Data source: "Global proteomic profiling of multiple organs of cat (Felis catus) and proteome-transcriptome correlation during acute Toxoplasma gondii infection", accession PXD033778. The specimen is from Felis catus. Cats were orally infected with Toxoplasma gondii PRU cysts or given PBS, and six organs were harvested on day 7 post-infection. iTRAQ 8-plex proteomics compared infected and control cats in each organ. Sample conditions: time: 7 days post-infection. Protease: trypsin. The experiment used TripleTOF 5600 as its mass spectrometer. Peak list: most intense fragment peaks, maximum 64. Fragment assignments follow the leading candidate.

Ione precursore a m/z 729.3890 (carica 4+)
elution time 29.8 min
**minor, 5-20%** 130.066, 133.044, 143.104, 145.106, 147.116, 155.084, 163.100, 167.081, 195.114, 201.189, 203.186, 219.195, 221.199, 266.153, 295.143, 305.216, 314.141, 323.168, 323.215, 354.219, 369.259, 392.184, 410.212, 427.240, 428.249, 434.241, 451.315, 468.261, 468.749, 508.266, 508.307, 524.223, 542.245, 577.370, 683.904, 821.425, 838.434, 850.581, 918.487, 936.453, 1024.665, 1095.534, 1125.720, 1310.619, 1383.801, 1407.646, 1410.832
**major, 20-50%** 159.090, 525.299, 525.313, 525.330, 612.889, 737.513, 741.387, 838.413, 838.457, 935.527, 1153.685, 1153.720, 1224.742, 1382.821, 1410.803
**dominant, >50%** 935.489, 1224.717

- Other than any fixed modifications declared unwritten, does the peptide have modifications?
  Yes, specifically an iTRAQ 8-plex tag on the N-terminus, an iTRAQ 8-plex tag on K1 and carbamidomethylation on C13.

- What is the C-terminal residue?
  It is arginine (R).

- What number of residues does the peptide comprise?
  22 residues in total.

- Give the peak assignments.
  y5 (525.313) | y7 (741.387) | y8 (838.434) | y9 (935.489) | y10 (1095.534) | y13 (1310.619) | y14 (1407.646) | b1 (737.513) | b1^2+ (369.259) | b2 (850.581) | b4 (1024.665) | b5 (1153.720) | b6 (1224.742) | b7 (1410.832) | y3-NH3 (354.219) | y8-NH3 (821.425) | a7 (1382.821) | int. PPAG (323.168) | immonium C(cam) (133.044) | immonium W (159.090)

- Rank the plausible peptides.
  (+304.21)-K(+304.21)ISSEAWPPAGSC(+57.02)PPSEPGPVR
Probability: 0.99

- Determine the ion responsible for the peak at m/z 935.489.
  m/z 935.489 is labelled y9, which refers to the last 9 residues (PPSEPGPVR), charge 1+.

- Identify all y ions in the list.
  y5, y7, y8, y9, y10, y13 and y14.